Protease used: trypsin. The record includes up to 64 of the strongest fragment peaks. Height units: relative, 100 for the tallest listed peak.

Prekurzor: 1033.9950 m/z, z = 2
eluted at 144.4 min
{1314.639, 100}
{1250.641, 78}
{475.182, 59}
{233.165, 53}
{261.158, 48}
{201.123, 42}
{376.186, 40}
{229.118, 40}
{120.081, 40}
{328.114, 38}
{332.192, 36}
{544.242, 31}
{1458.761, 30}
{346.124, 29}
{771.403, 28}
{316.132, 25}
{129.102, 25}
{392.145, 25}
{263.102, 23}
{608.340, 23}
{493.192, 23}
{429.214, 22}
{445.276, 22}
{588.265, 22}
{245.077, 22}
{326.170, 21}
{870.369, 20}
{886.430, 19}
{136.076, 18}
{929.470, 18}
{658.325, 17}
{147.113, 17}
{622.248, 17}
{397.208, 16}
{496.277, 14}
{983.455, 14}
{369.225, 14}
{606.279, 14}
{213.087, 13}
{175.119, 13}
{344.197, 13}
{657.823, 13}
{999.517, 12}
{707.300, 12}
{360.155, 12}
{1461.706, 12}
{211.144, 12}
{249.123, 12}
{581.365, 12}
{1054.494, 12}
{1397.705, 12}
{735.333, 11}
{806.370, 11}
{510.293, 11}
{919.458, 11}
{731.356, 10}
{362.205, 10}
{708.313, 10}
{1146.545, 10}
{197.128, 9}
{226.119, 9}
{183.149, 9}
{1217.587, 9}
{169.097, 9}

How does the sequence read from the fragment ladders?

For the precursor at m/z 1033.9950 in charge state 2+, the neutral mass is 2065.975 Da.

y series, C-terminal end first, starting from the mass of water plus a proton (19.018):
y1 147.113: +128.095 = K
y3 332.192: +185.079 = a gap (could be A + N, or G + Q, in either order)
y4 445.276: +113.084 = L/I
y5 608.340: +163.064 = Y
y6 771.403: +163.063 = Y
y7 886.430: +115.027 = D
y8 999.517: +113.087 = L/I
y9 1146.545: +147.028 = M(+15.99)
y10 1217.587: +71.042 = A
y11 1314.639: +97.052 = P
y12 1461.706: +147.067 = F
Final y -> MH+: 605.28 = a gap, not read here

In the b series, reading runs from the N-terminus and begins at a proton (1.007):
b2 261.158: +260.151 = a gap (could be F + L/I, in either order)
b3 376.186: +115.028 = D
b5 606.279: +230.093 = a gap (could be E + T, or M + V, in either order)

Putting the steps together: [260.151]D[230.093]FPAM[Oxidation]LDYYL[185.079]K. This is not a full sequence. L is written for L/I.

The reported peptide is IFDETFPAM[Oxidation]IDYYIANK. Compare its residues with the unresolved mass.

IF accounts for the 260.151 gap (calc. 260.152).
ET accounts for the 230.093 gap (calc. 230.090).
AN accounts for the 185.079 gap (calc. 185.080).
Peptide mass: 2065.971 Da (calculated).

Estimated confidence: 0.99
Ions assigned: 1314.639 [y11]; 1250.641 [y11-CH4SO]; 233.165 [a2]; 261.158 [b2]; 376.186 [b3]; 120.081 [imm(F)]; 328.114 [int(DET-H2O)]; 332.192 [y3]; 544.242 [int(PAM[Oxidation]ID)]; 346.124 [int(DET)]; 771.403 [y6]; 316.132 [int(PAM[Oxidation])]; 129.102 [y1-H2O]; 392.145 [int(FDE)]; 608.340 [y5]; 493.192 [int(FDET)]; 429.214 [int(PAM[Oxidation]I)]; 445.276 [y4]; 588.265 [b5-H2O]; 886.430 [y7]; 136.076 [imm(Y)]; 658.325 [y11^2+ isotope]; 147.113 [y1]; 606.279 [b5]; 657.823 [y11^2+]; 999.517 [y8]; 1461.706 [y12]; 1397.705 [y12-CH4SO]; 735.333 [b6-H2O]; 731.356 [y12^2+]; 1146.545 [y9]; 1217.587 [y10]